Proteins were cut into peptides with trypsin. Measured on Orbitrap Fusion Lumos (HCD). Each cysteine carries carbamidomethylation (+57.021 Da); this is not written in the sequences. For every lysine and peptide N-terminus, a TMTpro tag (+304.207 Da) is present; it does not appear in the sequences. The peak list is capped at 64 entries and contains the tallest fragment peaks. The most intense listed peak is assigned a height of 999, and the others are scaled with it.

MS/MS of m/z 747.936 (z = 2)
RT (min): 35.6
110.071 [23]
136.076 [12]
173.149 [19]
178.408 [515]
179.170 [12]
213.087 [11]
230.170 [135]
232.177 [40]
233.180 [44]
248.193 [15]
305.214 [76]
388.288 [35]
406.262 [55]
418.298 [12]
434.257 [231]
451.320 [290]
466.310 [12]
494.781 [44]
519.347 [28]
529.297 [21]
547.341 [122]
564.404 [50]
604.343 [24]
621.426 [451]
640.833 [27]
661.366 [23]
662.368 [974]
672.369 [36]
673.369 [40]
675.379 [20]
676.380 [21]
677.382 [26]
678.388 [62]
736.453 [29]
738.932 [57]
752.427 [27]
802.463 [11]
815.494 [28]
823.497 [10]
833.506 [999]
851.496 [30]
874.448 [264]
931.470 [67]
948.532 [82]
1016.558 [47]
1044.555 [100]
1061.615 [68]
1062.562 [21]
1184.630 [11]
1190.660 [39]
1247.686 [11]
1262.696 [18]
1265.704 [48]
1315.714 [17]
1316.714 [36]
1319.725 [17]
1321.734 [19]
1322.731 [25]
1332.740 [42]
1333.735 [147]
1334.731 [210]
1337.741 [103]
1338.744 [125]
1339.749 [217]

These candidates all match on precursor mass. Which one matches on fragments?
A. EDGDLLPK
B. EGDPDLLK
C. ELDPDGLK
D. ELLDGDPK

C, that is, ELDPDGLK. Matched b and y fragment ions: 4 for A, 6 for B, 13 for C and 6 for D.

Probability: 99%
Peak labels:
- DP internal, 213.087
- tag ion, 305.214
- a1, 406.262
- b1, 434.257
- y1, 451.320
- a2, 519.347
- b2, 547.341
- y2, 564.404
- y3, 621.426
- b3, 662.368
- y4, 736.453
- p-H2O^2+, 738.932
- y5-H2O, 815.494
- y5, 833.506
- b5, 874.448
- b6, 931.470
- y6, 948.532
- a7, 1016.558
- b7, 1044.555
- y7, 1061.615